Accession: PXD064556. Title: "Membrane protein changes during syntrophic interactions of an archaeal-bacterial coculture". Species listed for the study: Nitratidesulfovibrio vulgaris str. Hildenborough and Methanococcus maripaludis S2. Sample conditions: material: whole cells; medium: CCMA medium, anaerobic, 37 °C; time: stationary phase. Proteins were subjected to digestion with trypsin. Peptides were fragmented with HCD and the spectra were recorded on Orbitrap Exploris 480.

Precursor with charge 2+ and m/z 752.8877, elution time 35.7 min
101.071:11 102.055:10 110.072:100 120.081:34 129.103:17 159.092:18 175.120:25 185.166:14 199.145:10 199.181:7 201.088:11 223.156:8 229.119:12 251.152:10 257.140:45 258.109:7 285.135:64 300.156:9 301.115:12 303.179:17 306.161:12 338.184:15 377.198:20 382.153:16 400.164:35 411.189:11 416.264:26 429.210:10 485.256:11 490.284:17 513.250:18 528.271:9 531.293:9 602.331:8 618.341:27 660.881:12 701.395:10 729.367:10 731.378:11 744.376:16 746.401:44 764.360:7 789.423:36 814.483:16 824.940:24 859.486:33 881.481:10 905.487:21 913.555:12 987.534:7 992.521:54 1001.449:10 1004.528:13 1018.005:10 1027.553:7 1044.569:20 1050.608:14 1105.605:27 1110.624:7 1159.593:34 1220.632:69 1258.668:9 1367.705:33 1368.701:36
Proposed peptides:
  HFDISGGFLDQLR (0.99)
Calculated mass: 1503.7470 Da | Precursor error: +9.2 ppm | Bond coverage: 8 of 12 | Organism: Nitratidesulfovibrio vulgaris
Fragment annotation: Imm-H = 110.072, y11 = 1220.632, b2 = 285.135, y9 = 992.521, a2 = 257.140, y12 M+1 = 1368.701, b3 = 400.164, Imm-F = 120.081, y12 = 1367.705, y10 = 1105.605, y3 = 416.264, y1 = 175.120, y8 = 905.487, b4 = 513.250, precursor-17^2 = 744.376, b3-18 = 382.153, int(DI) = 229.119, Imm-Q = 101.071, a4 = 485.256, y4 = 531.293
Probably mixed in: EAVEVSEQEVDGQLQQLAMR/3 at m/z 753.70, with b2 = 201.088, b3 = 300.156, y2 = 306.161, y3 = 377.198, y4 = 490.284, b5 = 528.271, y5 = 618.341, y6 = 746.401, y7 = 859.486, b9 = 1001.449, y9 = 1044.569, y10 = 1159.593, y11 = 1258.668